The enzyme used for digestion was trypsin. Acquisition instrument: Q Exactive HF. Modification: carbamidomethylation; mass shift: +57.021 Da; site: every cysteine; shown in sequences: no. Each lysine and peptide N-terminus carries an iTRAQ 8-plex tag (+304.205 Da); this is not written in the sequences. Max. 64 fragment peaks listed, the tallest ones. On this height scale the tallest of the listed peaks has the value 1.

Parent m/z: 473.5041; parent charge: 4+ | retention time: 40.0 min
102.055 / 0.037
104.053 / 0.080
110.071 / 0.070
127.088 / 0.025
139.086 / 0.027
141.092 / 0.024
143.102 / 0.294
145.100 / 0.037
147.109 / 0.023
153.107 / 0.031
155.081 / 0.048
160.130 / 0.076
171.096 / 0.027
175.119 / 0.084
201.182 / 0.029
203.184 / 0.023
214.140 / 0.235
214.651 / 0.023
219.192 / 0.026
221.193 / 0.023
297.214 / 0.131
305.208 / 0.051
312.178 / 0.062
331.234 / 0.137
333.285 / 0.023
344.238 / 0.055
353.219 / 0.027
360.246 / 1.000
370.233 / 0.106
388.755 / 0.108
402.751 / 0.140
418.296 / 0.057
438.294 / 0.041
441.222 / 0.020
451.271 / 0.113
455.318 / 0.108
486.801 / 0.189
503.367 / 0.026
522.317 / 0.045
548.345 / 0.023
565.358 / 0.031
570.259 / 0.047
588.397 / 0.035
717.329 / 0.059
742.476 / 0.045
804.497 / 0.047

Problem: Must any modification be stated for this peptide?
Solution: No reportable modification.

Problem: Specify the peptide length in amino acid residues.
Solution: Its length is 13 residues.

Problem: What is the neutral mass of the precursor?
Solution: M = (m/z − 1.00728) × 4 = 1889.987 Da.

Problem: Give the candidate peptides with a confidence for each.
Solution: RPFVPAAMFEEHR [secure]

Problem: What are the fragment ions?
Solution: 102.055 -> E immonium; 104.053 -> M immonium; 110.071 -> H immonium; 175.119 -> y1; 312.178 -> y2; 353.219 -> b3++; 402.751 -> b4++; 441.222 -> y3; 486.801 -> b6++; 522.317 -> b7++; 570.259 -> y4; 717.329 -> y5; 804.497 -> b4

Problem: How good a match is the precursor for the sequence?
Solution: The m/z should be 473.5042 in theory, so the error is -0.2 ppm.